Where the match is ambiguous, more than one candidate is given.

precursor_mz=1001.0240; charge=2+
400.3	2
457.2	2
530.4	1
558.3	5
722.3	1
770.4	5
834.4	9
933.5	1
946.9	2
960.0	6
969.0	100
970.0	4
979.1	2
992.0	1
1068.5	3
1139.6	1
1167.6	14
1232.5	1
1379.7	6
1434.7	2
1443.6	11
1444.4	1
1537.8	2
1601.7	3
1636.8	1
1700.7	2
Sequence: (+229.16)-AVGTPGGGGGGAVPGISAM(+15.99)SR (probable, 90%)
Modified residues: a TMT 6/10/11-plex tag on the N-terminus and oxidation on M19
Chemical formula: C80[13C]4H142N25[15N]O28S
Precursor error: +1.1 ppm
Matched intensity: 28%
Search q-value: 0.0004
Protein's organism: Homo sapiens
Residues the ladder does not order: A1-V2, P5-A12, P14-I16, S17-R21
Annotation:
400.3 → b2
457.2 → b3
558.3 → b4
834.4 → y8
933.5 → y9
1068.5 → b12
1167.6 → b13
1434.7 → b16
1443.6 → y17
1444.4 → y17+i
1601.7 → y19

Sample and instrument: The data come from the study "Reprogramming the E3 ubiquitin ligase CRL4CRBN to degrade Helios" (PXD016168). The sample was obtained from Homo sapiens. Sample conditions: run type: fraction series; strain: Jurkat; material: cells; health: T-cell acute lymphoblastic leukemia cell line; time: 4 hours; tmt channels: vehicle (DMSO) x3, ALV1 1 µM, ALV2 1 µM; fraction: 2. Cleavage enzyme: trypsin. Mass spectrometer: Orbitrap Fusion Lumos. Fragmentation method: CID. Fragment m/z values are accurate only to about 0.5.